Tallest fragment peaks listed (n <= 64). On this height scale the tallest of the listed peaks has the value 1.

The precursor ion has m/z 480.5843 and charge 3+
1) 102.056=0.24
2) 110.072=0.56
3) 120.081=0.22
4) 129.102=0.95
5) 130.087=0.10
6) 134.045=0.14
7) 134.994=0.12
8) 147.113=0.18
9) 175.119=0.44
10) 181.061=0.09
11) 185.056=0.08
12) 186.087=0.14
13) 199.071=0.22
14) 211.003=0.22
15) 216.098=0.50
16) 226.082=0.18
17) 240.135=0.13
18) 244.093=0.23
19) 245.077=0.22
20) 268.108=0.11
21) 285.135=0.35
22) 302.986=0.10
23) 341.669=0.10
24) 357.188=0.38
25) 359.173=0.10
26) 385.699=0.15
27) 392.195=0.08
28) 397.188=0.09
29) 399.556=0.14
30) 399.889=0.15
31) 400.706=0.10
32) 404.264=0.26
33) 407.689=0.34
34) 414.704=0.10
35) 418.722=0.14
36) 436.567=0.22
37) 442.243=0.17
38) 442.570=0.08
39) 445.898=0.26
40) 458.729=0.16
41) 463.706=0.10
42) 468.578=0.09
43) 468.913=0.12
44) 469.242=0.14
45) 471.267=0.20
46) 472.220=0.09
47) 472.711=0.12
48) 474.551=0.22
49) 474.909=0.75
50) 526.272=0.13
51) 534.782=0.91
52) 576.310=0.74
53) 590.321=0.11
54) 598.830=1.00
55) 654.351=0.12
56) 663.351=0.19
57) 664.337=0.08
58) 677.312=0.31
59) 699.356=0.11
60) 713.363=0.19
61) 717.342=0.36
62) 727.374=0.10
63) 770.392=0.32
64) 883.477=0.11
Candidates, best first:
#1 NEKGQLGHGDTKR | 0.99
Molecular formula: C58H98N22O21; Precursor error: +2.3 ppm; Intensity explained: 55%; Backbone bonds with an ion: 9 of 12; Protein match: Protein RCC2 (RCC2, Q9P258); Position in protein: 177-189; Residues whose order the peaks leave open: G4-Q5, G9-D10, T11-K12
Interpreted peaks:
  102.06 immonium E
  110.07 immonium H
  175.12 y(1)
  186.09 int(GQ)
  216.10 a(2)
  226.08 b(2)-H2O
  244.09 b(2)
  357.19 y(6)^2
  385.70 y(7)^2
  399.56 y(11)^3
  399.89 y(11)^3 M+1
  404.26 y(3)
  442.24 y(8)^2
  442.57 y(12)^3
  474.91 parent-NH3^3
  526.27 y(10)-NH3^2
  534.78 y(10)^2
  576.31 y(5)
  590.32 y(11)-NH3^2
  598.83 y(11)^2
  654.35 y(12)-H2O^2
  663.35 y(12)^2
  713.36 y(6)
  727.37 b(7)
  770.39 y(7)
  883.48 y(8)

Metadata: Derived from Homo sapiens. Experimental condition: strain: HCC1937; material: cells; extract: HLA class I bound peptides (immunoprecipitation); method: Q Exactive. Fragmentation by HCD.